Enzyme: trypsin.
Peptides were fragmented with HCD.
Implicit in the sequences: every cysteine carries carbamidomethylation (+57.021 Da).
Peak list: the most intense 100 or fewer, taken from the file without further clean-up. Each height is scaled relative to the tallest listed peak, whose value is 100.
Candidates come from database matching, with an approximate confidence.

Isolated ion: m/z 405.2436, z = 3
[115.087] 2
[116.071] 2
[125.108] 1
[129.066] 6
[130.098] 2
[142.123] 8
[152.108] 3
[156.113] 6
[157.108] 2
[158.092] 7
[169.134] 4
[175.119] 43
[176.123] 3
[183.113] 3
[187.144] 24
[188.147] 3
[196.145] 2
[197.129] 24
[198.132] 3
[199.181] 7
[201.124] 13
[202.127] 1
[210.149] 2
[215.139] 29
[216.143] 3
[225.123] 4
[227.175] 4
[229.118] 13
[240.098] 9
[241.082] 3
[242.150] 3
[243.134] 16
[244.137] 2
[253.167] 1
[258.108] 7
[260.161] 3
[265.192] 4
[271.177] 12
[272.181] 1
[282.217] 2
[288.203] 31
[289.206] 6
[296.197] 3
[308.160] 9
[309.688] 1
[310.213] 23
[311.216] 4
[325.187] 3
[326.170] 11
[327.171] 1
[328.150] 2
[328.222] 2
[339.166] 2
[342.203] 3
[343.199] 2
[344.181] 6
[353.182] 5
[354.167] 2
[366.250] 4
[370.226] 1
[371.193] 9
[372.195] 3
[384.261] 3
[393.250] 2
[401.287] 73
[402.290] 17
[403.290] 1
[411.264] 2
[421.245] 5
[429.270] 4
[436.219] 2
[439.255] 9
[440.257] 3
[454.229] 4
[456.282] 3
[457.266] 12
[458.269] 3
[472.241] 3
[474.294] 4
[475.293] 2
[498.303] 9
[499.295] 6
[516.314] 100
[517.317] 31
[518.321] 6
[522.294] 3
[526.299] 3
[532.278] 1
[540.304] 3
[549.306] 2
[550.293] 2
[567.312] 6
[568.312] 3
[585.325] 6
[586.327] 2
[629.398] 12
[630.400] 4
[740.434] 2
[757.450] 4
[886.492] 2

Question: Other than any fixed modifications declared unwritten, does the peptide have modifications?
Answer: No modifications to list.

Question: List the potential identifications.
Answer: LTLEQIDLIR
How sure: near certain

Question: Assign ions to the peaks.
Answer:
* 175.12 = y1
* 288.20 = y2
* 401.29 = y3
* 516.31 = y4
* 629.40 = y5
* 757.45 = y6
* 886.49 = y7
* 215.14 = b2
* 328.22 = b3
* 457.27 = b4
* 585.33 = b5
* 157.11 = y1-H2O
* 158.09 = y1-NH3
* 271.18 = y2-NH3
* 384.26 = y3-NH3
* 498.30 = y4-H2O
* 740.43 = y6-NH3
* 370.23 = y6-H2O++
* 197.13 = b2-H2O
* 310.21 = b3-H2O
* 439.26 = b4-H2O
* 567.31 = b5-H2O
* 187.14 = a2
* 429.27 = a4
* 199.18 = internal-LI-CO
* 201.12 = internal-ID-CO
* 225.12 = internal-LE-H2O
* 227.18 = internal-LI
* 229.12 = internal-ID
* 240.10 = internal-EQ-H2O
* 242.15 = internal-QI
* 243.13 = internal-LE
* 258.11 = internal-EQ
* 326.17 = internal-TLE-H2O
* 342.20 = internal-IDL
* 344.18 = internal-TLE
* 353.18 = internal-LEQ-H2O
* 371.19 = internal-LEQ
* 472.24 = internal-TLEQ
* 176.12 = y1 13C
* 188.15 = a2 13C
* 198.13 = b2-H2O 13C
* 202.13 = internal-ID-CO 13C
* 216.14 = b2 13C
* 244.14 = internal-LE 13C
* 272.18 = y2-NH3 13C
* 289.21 = y2 13C
* 311.22 = b3-H2O 13C
* 327.17 = internal-TLE-H2O 13C
* 372.20 = internal-LEQ 13C
* 402.29 = y3 13C
* 403.29 = y3 13C2
* 440.26 = b4-H2O 13C
* 458.27 = b4 13C
* 517.32 = y4 13C
* 518.32 = y4 13C2
* 568.31 = b5-H2O 13C
* 586.33 = b5 13C
* 630.40 = y5 13C

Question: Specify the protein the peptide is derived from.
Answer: Dipeptidase 2 (DPEP2, Q9H4A9), residues 148 to 157.

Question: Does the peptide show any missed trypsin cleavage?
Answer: None present.